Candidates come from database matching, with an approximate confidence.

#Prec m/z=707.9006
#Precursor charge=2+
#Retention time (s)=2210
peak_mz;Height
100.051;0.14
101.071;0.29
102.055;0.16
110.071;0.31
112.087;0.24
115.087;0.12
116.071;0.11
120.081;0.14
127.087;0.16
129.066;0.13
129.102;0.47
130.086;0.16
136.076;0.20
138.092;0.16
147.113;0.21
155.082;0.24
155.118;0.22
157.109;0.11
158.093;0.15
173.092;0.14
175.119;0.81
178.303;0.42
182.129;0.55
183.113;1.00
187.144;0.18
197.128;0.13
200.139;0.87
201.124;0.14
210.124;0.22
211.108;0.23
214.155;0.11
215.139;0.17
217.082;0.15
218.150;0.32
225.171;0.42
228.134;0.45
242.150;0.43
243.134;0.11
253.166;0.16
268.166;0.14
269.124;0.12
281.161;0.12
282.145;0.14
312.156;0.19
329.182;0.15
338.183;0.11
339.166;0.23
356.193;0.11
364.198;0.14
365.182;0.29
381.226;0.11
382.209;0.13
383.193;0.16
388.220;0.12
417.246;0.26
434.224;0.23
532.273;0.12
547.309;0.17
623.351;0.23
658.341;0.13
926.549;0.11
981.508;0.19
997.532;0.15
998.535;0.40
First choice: QVATLQVQLSEAK
Reliability: very strong, 99%
Modified residues: none
Molecular formula: C61H107N17O21
From protein: Myosin motor domain-containing protein (O3P69_018921, A0AAW0SHC1)
Protein positions: 1025-1037
Taxon: Scylla paramamosain
Order taken from the database: Q1-V2, A3-Q8, S10-E11
Labelled peaks: 200.139 a2, 129.102 y1-H2O, 228.134 b2, 218.150 y2, 101.071 a1, 623.351 b6-H2O, 434.224 y4, 211.108 b2-NH3, 210.124 b2-H2O, 147.113 y1, 547.309 y5, 130.086 y1-NH3, 102.055 imm(E), 383.193 b4-NH3, 329.182 y3-H2O, 201.124 y2-NH3, 282.145 b3-NH3, 382.209 b4-H2O, 658.341 y6-NH3, 281.161 b3-H2O, 356.193 int(QVQ)

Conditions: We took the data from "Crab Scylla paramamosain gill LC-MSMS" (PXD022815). Organism of origin: Scylla paramamosain. Enzymatic digestion was performed using trypsin. Spectra were acquired by HCD fragmentation; the instrument was Orbitrap Fusion Lumos.